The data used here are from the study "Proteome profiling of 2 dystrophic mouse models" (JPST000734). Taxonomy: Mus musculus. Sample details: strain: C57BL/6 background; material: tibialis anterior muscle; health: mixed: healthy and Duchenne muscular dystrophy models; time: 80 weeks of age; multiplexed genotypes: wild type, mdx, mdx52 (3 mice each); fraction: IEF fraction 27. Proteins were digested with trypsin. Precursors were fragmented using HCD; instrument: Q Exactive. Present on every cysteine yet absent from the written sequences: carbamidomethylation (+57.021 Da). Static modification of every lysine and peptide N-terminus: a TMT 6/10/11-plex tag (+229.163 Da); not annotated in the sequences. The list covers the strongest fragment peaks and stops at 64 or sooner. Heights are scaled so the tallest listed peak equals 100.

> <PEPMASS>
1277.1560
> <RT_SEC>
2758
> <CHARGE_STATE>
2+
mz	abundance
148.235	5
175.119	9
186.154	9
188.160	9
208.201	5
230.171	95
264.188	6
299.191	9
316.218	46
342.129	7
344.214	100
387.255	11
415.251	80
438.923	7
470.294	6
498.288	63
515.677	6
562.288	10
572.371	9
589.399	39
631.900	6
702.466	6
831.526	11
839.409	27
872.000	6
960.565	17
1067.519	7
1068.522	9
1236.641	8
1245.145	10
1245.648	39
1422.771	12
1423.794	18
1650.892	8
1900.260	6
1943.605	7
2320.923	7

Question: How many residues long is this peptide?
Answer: 18 amino acid residues.

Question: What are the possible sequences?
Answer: {"NAM[Oxidation]PEDIDEYAVEIEGKR": 0.99}

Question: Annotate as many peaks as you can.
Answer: 175.119 is y1 | 589.399 is y3 | 831.526 is y5 | 960.565 is y6 | 1422.771 is y10 | 1650.892 is y12 | 344.214 is b1 | 415.251 is b2 | 562.288 is b3 | 572.371 is y3-NH3 | 498.288 is b3-CH4SO | 839.409 is b6-CH4SO | 1067.519 is b8-CH4SO | 316.218 is a1 | 387.255 is a2 | 1245.145 is prec-CH4SO++ | 342.129 is int PED | 230.171 is whole tag | 1068.522 is b8-CH4SO isotope

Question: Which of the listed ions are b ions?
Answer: b1, b2 and b3.